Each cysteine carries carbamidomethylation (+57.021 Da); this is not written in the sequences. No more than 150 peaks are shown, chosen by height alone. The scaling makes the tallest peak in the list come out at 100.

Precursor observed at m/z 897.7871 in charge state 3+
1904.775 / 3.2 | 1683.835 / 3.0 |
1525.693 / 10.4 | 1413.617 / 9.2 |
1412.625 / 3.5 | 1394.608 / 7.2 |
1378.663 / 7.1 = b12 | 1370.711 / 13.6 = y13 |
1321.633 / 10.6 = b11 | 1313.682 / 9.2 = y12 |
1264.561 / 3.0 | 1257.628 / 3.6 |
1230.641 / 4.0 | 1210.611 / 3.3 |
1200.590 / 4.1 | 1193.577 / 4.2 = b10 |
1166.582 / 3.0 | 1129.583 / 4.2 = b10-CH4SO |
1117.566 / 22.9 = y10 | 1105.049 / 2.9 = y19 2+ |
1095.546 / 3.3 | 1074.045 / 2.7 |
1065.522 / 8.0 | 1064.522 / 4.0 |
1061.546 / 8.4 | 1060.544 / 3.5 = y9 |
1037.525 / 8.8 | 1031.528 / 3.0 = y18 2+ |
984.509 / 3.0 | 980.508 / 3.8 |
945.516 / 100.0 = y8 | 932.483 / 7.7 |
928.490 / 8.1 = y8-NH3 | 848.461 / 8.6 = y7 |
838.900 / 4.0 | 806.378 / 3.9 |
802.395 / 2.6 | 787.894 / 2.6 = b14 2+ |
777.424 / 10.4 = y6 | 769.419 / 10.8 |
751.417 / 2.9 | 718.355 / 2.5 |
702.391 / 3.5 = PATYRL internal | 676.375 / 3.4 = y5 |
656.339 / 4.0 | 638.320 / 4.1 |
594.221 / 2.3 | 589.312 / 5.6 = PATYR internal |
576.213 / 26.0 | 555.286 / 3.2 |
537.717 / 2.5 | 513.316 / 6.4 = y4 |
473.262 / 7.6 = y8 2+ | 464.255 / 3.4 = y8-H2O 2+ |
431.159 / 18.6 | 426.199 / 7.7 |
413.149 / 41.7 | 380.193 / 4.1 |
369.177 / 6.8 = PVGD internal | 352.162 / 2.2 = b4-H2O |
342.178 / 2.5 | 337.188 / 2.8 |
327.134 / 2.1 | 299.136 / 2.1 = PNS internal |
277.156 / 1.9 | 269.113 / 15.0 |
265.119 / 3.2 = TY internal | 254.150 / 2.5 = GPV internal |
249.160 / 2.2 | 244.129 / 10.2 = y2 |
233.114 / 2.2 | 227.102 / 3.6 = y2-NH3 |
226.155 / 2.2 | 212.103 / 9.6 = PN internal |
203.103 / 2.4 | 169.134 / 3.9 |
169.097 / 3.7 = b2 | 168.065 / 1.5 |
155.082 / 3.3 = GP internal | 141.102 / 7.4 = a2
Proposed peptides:
  APNSIM(+15.99)RPFYQGPVGDPATYRLPQ 0.99
PTMs: oxidation on M6
Chemical formula: C121H183N33O35S
Precursor error: +4.4 ppm
Cleavages seen: 14 of 23
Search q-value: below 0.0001
Observed mass: 2690.339 Da
Order taken from the database: A1-P2, N3-I5, R7-Y10, P13-V14, R21-L22, P23-Q24

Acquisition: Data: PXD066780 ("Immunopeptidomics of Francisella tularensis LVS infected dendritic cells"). MHC-II (I-Ab) complexes were immunoprecipitated with Y-3P antibody, acid-eluted and cleaned by SCX and C18 solid-phase extraction. Bacterial pellets were lysed in SDC and digested with Lys-C/trypsin. Nano-LC C18 reversed phase with positive-mode HCD DDA on a Q Exactive. The spectra come from peptides that were not subjected to protease digestion. Spectrometer: Q Exactive.